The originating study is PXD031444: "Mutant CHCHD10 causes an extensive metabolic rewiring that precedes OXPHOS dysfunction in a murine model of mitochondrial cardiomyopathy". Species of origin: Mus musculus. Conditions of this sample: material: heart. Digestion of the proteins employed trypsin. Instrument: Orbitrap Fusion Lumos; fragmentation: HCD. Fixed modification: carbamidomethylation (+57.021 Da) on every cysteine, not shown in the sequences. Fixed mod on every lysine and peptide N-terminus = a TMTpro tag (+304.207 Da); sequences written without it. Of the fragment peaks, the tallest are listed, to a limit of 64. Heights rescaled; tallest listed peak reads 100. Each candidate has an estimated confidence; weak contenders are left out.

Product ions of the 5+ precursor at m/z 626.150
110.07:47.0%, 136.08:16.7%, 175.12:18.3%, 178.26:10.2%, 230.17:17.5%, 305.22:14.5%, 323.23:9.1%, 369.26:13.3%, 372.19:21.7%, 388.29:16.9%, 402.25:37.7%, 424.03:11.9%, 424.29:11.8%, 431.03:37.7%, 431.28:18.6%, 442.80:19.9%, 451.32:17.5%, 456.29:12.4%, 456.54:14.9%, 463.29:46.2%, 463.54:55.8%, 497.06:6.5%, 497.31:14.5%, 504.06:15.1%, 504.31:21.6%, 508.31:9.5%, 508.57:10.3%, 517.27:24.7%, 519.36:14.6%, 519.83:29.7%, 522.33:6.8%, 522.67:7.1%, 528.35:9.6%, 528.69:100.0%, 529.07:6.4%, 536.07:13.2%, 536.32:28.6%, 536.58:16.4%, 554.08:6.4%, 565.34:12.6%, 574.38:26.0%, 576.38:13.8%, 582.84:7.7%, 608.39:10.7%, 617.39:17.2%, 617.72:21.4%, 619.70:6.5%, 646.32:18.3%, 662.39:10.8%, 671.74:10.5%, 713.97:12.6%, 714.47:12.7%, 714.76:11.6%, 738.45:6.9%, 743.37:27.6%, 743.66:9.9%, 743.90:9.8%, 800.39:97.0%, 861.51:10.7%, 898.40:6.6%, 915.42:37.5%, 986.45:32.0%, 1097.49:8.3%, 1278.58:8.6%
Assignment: KFPGIKHEYQAN[+0.9840]GPEDLNR
ID confidence: 0.99
PTMs: deamidation on N12
Monoisotopic mass: 3125.7080 Da
Backbone bonds with an ion: 16 of 18
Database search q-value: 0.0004
Organism: Mus musculus
Precursor neutral mass: 3125.714 Da
Order not fixed by the main ion series: P3-G4, L17-N18
Peak annotations:
- y1, 175.12
- y3, 402.25
- y4, 517.27
- y5, 646.32
- y6, 743.37
- y6^2, 372.19
- y7, 800.39
- y8, 915.42
- y9, 986.45
- b1^2, 369.26
- b2^2, 442.80
- b4^2, 519.83
- b5^2, 576.38
- b6^3, 528.69
- b7^3, 574.38
- b8^3, 617.39
- b9^3, 671.74
- y8-NH3, 898.40
- y10-NH3, 1097.49
- imm. H, 110.07
- imm. Y, 136.08
- cleaved tag, 305.22
- b8^3 13C, 617.72